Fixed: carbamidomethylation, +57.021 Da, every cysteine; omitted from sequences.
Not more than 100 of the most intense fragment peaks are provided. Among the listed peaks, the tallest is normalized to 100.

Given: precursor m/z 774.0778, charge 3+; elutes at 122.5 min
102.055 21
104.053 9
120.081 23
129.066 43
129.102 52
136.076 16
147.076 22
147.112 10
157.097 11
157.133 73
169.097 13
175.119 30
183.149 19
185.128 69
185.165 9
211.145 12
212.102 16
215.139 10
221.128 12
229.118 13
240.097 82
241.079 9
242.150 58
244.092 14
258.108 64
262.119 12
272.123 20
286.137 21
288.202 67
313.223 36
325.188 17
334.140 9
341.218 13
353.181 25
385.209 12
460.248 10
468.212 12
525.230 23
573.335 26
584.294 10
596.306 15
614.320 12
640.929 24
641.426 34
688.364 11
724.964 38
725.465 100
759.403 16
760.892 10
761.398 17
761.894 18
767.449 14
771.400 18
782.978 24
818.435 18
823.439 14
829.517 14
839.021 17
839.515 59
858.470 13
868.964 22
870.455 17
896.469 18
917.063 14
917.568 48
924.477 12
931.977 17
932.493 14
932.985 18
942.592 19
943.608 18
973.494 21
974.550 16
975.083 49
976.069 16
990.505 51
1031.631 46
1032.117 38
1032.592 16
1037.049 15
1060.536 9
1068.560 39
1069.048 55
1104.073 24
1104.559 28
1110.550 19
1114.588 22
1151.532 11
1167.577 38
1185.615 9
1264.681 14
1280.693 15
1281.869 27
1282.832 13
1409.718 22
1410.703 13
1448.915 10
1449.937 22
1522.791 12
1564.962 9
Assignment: IAGVDQTLIELGHDVADIGDLR (confidence 0.50); or IAGVDQTLIELGHDVADLGDLR (confidence 0.50)
Neutral mass: 2319.212 Da
Assignments, taking the likeliest candidate: {"a2": 157.13, "b2": 185.13, "y2": 288.20, "b3": 242.15, "y18++": 990.51, "y20++": 1068.56, "y11": 1167.58, "a4": 313.22, "y1": 175.12, "y5": 573.34, "y21++": 1104.07, "y16++": 868.96, "y13": 1409.72, "int(DVA)": 286.14, "y9": 973.49, "immonium E": 102.06, "int(GVD)": 272.12, "y10": 1110.55, "y15++": 818.44, "y14++": 761.89, "y17++": 932.99, "y7": 759.40, "y8": 858.47, "b4": 341.22, "y14": 1522.79, "y17-NH3++": 924.48, "y6": 688.36, "y4": 460.25, "b6": 584.29}

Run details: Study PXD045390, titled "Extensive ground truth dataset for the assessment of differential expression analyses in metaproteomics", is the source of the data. Proteolysis: trypsin. The mass spectrometer used was Orbitrap Exploris 480, with HCD as the fragmentation method.